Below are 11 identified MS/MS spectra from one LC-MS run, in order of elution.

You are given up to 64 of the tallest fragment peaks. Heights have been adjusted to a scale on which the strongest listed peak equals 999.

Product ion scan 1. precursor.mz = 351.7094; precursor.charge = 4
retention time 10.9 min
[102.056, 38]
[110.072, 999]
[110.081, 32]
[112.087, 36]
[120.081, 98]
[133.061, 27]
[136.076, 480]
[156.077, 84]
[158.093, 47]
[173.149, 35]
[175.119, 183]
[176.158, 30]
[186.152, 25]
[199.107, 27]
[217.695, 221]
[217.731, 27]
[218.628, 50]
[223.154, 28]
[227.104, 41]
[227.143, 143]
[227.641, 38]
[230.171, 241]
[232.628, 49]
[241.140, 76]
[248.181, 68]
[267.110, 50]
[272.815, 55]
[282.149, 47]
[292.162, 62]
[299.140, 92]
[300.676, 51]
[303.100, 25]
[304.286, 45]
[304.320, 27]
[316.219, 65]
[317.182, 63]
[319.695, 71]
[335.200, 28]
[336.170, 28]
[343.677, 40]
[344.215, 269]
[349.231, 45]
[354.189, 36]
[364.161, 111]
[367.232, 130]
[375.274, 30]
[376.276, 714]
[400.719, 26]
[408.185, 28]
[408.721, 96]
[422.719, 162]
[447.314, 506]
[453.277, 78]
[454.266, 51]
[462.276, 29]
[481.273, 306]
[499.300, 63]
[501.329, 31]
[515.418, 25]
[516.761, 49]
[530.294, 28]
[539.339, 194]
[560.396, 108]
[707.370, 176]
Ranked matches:
1. (+229.16)-NHPEHLAK(+229.16) 99%
Calculated monoisotopic mass: 1402.8087 Da | Species: Rattus norvegicus | Measured neutral mass: 1402.808 Da | Residues whose order the peaks leave open: P3-E4
Fragment matches: y1 (376.276) | y2 (447.314) | y3 (560.396) | y4(2+) (349.231) | y6(2+) (462.276) | b1 (344.215) | b2 (481.273) | b2(2+) (241.140) | b4 (707.370) | b4(2+) (354.189) | b5(2+) (422.719) | b5(3+) (282.149) | b2-NH3(2+) (232.628) | a1 (316.219) | a2 (453.277) | internal-PE-CO (199.107) | internal-PE (227.104) | internal-EH (267.110) | internal-HPE (364.161) | Imm-E (102.056) | Imm-H (110.072) | tag ion (230.171)

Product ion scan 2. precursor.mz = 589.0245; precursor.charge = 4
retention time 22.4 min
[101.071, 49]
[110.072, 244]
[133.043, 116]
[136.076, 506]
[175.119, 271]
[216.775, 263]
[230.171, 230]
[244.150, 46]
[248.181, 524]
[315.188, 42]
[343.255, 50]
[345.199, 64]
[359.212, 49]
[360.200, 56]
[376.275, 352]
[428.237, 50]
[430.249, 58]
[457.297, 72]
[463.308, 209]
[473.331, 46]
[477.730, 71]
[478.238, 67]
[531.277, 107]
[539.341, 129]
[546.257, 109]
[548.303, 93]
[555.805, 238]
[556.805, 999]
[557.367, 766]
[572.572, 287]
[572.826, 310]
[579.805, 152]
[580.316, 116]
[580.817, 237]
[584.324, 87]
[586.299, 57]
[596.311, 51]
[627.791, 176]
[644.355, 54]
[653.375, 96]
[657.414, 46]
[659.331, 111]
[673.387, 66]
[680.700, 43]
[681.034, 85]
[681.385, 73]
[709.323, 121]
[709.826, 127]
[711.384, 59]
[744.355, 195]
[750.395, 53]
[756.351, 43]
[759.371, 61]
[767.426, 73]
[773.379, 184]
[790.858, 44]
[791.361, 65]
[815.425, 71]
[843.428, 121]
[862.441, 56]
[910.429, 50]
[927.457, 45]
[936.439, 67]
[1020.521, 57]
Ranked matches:
1. (+229.16)-DWQNYYYHHQQDRDR 99%
Calculated monoisotopic mass: 2352.0623 Da | Species: Rattus norvegicus | Measured neutral mass: 2352.069 Da | Residues whose order the peaks leave open: H9-D14
Fragment matches: y1 (175.119) | y7(2+) (477.730) | y8(2+) (546.257) | y9(2+) (627.791) | y10(2+) (709.323) | y11(2+) (790.858) | b1 (345.199) | b2 (531.277) | b3 (659.331) | b4 (773.379) | b5 (936.439) | y3-H2O (428.237) | b4-NH3 (756.351) | Imm-Q (101.071) | Imm-H (110.072) | Imm-Y (136.076) | tag ion (230.171) | y10(2+) isotope (709.826) | y11(2+) isotope (791.361)

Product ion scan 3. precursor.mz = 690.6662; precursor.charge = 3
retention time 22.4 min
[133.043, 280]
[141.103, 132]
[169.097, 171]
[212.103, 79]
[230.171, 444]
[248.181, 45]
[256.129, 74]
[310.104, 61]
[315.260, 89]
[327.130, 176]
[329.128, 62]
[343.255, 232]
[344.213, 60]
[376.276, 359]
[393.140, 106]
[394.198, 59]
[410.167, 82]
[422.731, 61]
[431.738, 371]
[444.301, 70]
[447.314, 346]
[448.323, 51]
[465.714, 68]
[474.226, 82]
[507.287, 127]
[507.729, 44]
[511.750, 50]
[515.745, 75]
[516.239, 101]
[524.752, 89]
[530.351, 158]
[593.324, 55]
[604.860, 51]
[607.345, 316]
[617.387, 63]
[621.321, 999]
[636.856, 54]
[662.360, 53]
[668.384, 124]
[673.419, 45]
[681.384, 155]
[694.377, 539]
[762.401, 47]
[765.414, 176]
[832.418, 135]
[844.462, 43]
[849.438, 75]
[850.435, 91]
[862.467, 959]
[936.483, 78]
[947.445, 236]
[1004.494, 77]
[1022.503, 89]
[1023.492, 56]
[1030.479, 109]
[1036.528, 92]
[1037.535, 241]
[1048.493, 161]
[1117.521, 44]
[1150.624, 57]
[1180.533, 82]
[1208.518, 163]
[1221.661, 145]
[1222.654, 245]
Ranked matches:
1. (+229.16)-NYNPNDTC(+57.02)PASC(+57.02)AK(+229.16) 99%
Calculated monoisotopic mass: 2068.9712 Da | Measured neutral mass: 2068.977 Da | Residues whose order the peaks leave open: Y2-N3, P4-N5
Fragment matches: y1 (376.276) | y2 (447.314) | y3 (607.345) | y4 (694.377) | y5 (765.414) | y6 (862.467) | y6(2+) (431.738) | y7 (1022.503) | y7(2+) (511.750) | b1 (344.213) | b3 (621.321) | b5 (832.418) | b6 (947.445) | b7 (1048.493) | b8 (1208.518) | y6-H2O (844.462) | y6-H2O(2+) (422.731) | y7-H2O (1004.494) | b7-H2O (1030.479) | a3 (593.324) | a8 (1180.533) | internal-PA-CO (141.103) | internal-PA (169.097) | internal-NP (212.103) | internal-PAS (256.129) | internal-PND (327.130) | internal-C(+57.02)PA (329.128) | Imm-C(cam) (133.043) | tag ion (230.171)
Another precursor seems to contribute: (+229.16)-ITGC(+57.02)TSPGK(+229.16) [z=2] - b2 (444.301) | y3 (530.351) | y4 (617.387) | b5 (762.401) | b6 (849.438) | y8 (1036.528)

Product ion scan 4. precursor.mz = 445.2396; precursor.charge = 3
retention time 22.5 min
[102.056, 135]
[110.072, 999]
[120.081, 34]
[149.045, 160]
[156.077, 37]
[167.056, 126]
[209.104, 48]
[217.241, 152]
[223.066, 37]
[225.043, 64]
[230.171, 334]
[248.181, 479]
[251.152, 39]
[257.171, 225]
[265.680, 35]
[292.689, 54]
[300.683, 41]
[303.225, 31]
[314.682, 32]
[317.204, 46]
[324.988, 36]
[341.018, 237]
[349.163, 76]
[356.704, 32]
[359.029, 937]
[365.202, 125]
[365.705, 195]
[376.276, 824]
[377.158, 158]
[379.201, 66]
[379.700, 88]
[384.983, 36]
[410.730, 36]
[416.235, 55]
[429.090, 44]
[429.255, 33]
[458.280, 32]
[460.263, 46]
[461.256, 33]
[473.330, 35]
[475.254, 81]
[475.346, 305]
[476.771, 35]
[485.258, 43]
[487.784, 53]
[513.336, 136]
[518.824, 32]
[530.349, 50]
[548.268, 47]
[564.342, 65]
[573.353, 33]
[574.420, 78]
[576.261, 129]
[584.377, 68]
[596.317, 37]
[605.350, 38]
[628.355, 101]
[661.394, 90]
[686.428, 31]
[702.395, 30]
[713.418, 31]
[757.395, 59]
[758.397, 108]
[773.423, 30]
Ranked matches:
1. (+229.16)-ADC(+57.02)PPGMK(+229.16) 95%
Calculated monoisotopic mass: 1332.6936 Da | Measured neutral mass: 1332.697 Da | Residues whose order the peaks leave open: A1-D2, G6-M7
Fragment matches: y1 (376.276) | y3 (564.342) | y4 (661.394) | b2 (416.235) | b3 (576.261) | a3 (548.268) | tag ion (230.171)

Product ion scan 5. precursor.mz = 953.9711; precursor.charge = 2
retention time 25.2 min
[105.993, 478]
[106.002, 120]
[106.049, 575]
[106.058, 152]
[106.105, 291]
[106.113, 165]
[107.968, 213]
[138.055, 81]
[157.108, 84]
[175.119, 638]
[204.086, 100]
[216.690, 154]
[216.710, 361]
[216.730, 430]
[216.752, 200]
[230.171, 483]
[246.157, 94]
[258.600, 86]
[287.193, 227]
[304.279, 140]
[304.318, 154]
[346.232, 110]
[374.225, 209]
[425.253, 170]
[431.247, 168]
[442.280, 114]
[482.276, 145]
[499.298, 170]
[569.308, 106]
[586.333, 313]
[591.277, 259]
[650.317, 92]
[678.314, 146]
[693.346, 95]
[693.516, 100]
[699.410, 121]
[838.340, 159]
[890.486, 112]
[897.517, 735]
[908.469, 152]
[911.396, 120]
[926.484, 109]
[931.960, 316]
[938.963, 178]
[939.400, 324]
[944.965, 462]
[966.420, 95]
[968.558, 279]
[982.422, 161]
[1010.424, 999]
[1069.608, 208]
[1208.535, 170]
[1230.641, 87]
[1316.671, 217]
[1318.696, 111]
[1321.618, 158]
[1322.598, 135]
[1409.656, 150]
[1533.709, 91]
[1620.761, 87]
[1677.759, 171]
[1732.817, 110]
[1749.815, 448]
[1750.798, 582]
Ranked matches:
1. (+229.16)-GSGC(+57.02)SC(+57.02)TAPTLSGPVAR 99%
Calculated monoisotopic mass: 1905.9240 Da | Measured neutral mass: 1905.928 Da | Residues whose order the peaks leave open: P9-T10, P14-V15
Fragment matches: y1 (175.119) | y2 (246.157) | y4 (442.280) | y5 (499.298) | y6 (586.333) | y7 (699.410) | y9 (897.517) | y10 (968.558) | y11 (1069.608) | y13 (1316.671) | y15 (1533.709) | y16 (1620.761) | b1 (287.193) | b2 (374.225) | b3 (431.247) | b4 (591.277) | b5 (678.314) | b6 (838.340) | b7 (939.400) | b8 (1010.424) | b10 (1208.535) | b11 (1321.618) | b16 (1732.817) | y1-H2O (157.108) | y4-NH3 (425.253) | y5-NH3 (482.276) | y6-NH3 (569.308) | y13-NH3(2+) (650.317) | a2 (346.232) | a7 (911.396) | prec-H2O(2+) (944.965) | tag ion (230.171)

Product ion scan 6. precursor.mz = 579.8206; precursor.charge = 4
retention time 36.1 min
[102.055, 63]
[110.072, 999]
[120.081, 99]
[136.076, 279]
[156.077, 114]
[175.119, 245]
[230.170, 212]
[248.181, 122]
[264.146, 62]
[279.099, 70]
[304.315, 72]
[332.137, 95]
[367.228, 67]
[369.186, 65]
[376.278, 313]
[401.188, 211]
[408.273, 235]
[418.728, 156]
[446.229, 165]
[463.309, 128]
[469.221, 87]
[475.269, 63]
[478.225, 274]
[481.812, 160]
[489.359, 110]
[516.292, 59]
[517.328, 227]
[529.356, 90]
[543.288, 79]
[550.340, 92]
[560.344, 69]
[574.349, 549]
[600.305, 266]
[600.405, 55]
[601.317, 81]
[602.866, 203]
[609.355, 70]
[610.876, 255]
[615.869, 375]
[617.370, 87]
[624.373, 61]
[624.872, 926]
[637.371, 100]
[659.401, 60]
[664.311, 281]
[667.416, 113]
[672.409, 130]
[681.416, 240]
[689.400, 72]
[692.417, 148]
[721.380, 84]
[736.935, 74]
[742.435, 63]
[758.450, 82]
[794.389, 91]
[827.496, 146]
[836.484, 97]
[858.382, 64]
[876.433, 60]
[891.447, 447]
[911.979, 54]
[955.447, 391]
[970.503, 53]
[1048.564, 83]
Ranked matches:
1. (+229.16)-IK(+229.16)DFANTIPGHGGIM(+15.99)DR 99%
Calculated monoisotopic mass: 2315.2462 Da | Measured neutral mass: 2315.253 Da | Residues whose order the peaks leave open: I1-D3, P9-G10, G12-D16
Fragment matches: y1 (175.119) | y6 (664.311) | y7(2+) (401.188) | y9 (955.447) | y9(2+) (478.225) | b3(2+) (408.273) | b4(2+) (481.812) | b5(2+) (517.328) | b6(2+) (574.349) | b7(2+) (624.872) | b8(2+) (681.416) | b10(2+) (758.450) | y5-CH4SO (543.288) | y8-CH4SO (794.389) | y9-CH4SO (891.447) | y9-CH4SO(2+) (446.229) | y9-H2O(2+) (469.221) | b7-H2O(2+) (615.869) | b8-H2O(2+) (672.409) | Imm-H (110.072) | Imm-F (120.081) | tag ion (230.170)

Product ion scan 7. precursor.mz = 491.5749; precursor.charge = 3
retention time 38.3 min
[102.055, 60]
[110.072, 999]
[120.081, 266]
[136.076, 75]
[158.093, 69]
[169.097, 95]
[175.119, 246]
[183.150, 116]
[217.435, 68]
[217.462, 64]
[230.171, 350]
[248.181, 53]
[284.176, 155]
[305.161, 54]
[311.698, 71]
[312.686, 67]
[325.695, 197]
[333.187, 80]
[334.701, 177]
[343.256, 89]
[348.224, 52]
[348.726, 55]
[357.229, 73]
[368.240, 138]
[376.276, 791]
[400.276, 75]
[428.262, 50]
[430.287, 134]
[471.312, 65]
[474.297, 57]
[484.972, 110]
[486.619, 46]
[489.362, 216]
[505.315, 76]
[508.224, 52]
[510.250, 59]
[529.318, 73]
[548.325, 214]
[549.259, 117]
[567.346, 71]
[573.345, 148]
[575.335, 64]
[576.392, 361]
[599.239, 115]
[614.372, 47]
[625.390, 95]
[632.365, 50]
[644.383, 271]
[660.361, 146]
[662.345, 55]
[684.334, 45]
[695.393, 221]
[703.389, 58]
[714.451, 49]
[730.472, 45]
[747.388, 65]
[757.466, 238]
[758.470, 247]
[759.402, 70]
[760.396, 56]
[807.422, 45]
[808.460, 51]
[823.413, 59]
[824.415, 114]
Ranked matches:
1. (+229.16)-LGMTDAFM(+15.99)EGR 90%
Calculated monoisotopic mass: 1471.7002 Da | Species: Rattus norvegicus | Measured neutral mass: 1471.703 Da | Residues whose order the peaks leave open: M3-T4, A6-F7, M8-G10
Fragment matches: y1 (175.119) | y4 (508.224) | b1 (343.256) | b2 (400.276) | b4 (632.365) | b5 (747.388) | y1-NH3 (158.093) | Imm-E (102.055) | Imm-F (120.081) | tag ion (230.171)
Another precursor seems to contribute: (+229.16)-ITEALHSIK(+229.16) [z=3] - y1 (376.276) | y2 (489.362) | b3 (573.345) | y3 (576.392) | b4 (644.383) | b5 (757.466)

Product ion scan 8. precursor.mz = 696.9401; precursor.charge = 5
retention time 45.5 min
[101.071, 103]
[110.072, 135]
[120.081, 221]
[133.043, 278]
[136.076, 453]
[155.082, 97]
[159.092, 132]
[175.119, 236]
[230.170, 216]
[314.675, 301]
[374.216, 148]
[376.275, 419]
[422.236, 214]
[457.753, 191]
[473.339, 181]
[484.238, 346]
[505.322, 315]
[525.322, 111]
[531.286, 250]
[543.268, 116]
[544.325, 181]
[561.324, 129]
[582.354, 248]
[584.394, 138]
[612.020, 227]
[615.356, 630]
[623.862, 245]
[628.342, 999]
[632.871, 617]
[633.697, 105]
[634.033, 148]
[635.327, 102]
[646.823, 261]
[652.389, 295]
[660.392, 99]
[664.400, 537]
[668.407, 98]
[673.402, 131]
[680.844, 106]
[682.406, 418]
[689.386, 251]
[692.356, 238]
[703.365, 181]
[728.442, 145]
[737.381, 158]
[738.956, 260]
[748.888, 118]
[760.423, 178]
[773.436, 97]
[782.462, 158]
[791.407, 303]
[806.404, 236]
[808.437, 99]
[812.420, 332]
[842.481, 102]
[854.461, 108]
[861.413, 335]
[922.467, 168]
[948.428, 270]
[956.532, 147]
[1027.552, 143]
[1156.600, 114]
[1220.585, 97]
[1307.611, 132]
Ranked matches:
1. (+229.16)-STELC(+57.02)AGHLAGGIDSC(+57.02)QGDSGGPLVC(+57.02)FEK(+229.16) 90%
Calculated monoisotopic mass: 3479.6525 Da | Species: Rattus norvegicus | Measured neutral mass: 3479.664 Da | Residues whose order the peaks leave open: T2-H8, L9-A10, S15-G22, P23-V25
Fragment matches: y1 (376.275) | y2 (505.322) | y3 (652.389) | y4 (812.420) | y7(2+) (561.324) | y28(5+) (633.697) | b8(2+) (543.268) | b10(2+) (635.327) | b12(2+) (692.356) | b13(2+) (748.888) | b14(2+) (806.404) | Imm-Q (101.071) | Imm-H (110.072) | Imm-F (120.081) | Imm-C(cam) (133.043) | tag ion (230.170)

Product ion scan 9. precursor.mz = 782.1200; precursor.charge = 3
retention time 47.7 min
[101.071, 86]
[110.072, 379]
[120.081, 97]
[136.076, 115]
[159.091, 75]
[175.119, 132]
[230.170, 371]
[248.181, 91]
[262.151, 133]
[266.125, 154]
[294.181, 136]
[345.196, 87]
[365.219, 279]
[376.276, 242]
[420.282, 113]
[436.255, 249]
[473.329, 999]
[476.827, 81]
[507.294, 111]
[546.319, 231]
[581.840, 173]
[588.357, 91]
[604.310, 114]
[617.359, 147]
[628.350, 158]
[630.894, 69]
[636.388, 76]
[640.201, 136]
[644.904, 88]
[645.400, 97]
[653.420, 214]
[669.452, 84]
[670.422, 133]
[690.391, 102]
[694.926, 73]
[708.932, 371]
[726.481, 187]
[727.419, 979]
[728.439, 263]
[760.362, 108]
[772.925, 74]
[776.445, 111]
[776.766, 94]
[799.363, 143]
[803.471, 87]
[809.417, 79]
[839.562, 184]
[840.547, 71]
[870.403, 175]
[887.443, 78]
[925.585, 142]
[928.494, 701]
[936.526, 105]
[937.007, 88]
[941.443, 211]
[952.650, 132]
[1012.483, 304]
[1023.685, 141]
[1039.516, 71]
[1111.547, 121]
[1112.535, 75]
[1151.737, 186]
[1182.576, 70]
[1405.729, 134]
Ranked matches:
1. (+229.16)-AALLQLLAQHQPQDDPK(+229.16) 99%
Calculated monoisotopic mass: 2343.3316 Da | Measured neutral mass: 2343.338 Da | Residues whose order the peaks leave open: A1-Q5, P12-D14
Fragment matches: y1 (376.276) | y2 (473.329) | y3 (588.357) | y6 (928.494) | b5 (726.481) | b6 (839.562) | b7 (952.650) | b8 (1023.685) | b9 (1151.737) | b10(2+) (644.904) | b11(2+) (708.932) | b15(2+) (936.526) | y7-NH3 (1039.516) | b10-NH3(2+) (636.388) | prec-NH3(3+) (776.445) | Imm-Q (101.071) | Imm-H (110.072) | tag ion (230.170) | b10(2+) isotope (645.400)

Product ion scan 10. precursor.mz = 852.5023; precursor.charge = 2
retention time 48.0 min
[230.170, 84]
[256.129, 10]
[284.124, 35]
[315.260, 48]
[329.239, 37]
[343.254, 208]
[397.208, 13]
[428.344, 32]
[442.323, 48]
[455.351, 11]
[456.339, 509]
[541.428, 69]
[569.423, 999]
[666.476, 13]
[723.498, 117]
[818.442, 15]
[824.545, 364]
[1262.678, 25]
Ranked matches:
1. (+229.16)-VIPLFSPQC(+57.02)GK(+229.16) 90%
Calculated monoisotopic mass: 1702.9846 Da | Measured neutral mass: 1702.990 Da | Residues whose order the peaks leave open: P3-S6, P7-K11
Fragment matches: y5 (818.442) | y9 (1262.678) | b1 (329.239) | b2 (442.323) | tag ion (230.170)

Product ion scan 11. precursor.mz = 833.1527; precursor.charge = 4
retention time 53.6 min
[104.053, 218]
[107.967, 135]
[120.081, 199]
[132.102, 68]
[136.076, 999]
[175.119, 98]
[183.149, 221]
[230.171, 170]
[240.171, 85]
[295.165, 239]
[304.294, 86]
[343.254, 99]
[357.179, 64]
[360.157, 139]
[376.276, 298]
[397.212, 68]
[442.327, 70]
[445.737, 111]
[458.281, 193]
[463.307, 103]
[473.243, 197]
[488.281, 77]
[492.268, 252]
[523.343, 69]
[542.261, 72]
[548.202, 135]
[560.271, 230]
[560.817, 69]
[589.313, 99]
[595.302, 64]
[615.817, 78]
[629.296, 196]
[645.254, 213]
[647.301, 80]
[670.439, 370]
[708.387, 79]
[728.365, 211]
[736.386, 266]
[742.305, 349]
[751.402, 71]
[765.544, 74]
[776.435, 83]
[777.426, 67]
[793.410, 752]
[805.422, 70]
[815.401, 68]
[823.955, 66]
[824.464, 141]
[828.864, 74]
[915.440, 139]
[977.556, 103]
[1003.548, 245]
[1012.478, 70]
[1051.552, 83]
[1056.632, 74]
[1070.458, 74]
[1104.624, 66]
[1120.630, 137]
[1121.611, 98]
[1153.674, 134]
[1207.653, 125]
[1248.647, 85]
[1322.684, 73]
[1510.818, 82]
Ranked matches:
1. (+229.16)-FDPFGPIGTSPSGPNPDHLPPPGYDDMYL 90%
Calculated monoisotopic mass: 3328.5590 Da | Species: Rattus norvegicus | Measured neutral mass: 3328.582 Da | Residues whose order the peaks leave open: F1-D2, P6-I7, G8-S10, P11-P20, P21-M27
Fragment matches: y1 (132.102) | y2 (295.165) | y9 (1070.458) | b2 (492.268) | b3 (589.313) | b4 (736.386) | b5 (793.410) | b7 (1003.548) | b10 (1248.647) | internal-DPF (360.157) | internal-PGYDD (548.202) | internal-PPGYDD (645.254) | Imm-M (104.053) | Imm-F (120.081) | Imm-Y (136.076) | tag ion (230.171)

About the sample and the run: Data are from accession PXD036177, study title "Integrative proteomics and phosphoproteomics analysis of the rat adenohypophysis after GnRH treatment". The sample was taken from Rattus norvegicus. Conditions of this sample: material: adenohypophysis; multiplexed conditions: negative control and GnRH (gonadorelin) treated. Digested with trypsin. MS2 spectra: HCD, acquired on Q Exactive HF.